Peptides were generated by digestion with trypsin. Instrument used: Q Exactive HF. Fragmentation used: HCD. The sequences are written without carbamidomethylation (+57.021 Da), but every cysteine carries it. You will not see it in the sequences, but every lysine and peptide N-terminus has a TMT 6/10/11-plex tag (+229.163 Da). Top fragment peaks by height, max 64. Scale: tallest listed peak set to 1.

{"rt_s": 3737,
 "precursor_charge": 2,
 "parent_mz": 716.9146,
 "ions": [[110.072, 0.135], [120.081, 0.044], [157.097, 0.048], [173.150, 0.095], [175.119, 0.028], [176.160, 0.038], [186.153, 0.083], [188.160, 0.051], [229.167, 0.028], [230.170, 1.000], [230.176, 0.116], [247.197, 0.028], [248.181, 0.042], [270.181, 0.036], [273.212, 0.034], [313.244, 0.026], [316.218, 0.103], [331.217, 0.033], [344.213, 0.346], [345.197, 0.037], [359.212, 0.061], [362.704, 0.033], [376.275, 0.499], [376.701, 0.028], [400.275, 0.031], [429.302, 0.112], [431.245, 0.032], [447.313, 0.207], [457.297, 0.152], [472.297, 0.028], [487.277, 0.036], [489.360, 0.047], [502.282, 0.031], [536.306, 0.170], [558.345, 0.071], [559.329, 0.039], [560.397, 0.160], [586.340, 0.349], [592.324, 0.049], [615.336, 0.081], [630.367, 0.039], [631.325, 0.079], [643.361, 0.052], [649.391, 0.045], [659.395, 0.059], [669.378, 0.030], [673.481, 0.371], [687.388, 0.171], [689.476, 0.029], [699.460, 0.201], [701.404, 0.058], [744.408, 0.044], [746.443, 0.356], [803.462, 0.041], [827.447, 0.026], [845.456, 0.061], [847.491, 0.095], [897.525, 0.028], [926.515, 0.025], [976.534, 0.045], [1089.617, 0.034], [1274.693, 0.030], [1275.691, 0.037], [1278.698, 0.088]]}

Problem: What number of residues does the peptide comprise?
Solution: The peptide has 8 residues.

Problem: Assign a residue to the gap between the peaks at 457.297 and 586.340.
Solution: Subtraction gives 129.043, which matches the residue mass of glutamate (E) (129.043).

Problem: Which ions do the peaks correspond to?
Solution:
  230.170 whole tag
  316.218 a1
  344.213 b1
  376.275 y1
  429.302 a2
  457.297 b2
  536.306 y2
  558.345 a3
  586.340 b3
  649.391 y3
  659.395 a4
  669.378 b4-H2O
  687.388 b4
  746.443 y4
  847.491 y5
  897.525 b6
  976.534 y6
  1089.617 y7

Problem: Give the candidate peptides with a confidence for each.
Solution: NLETPLCK, high, 99%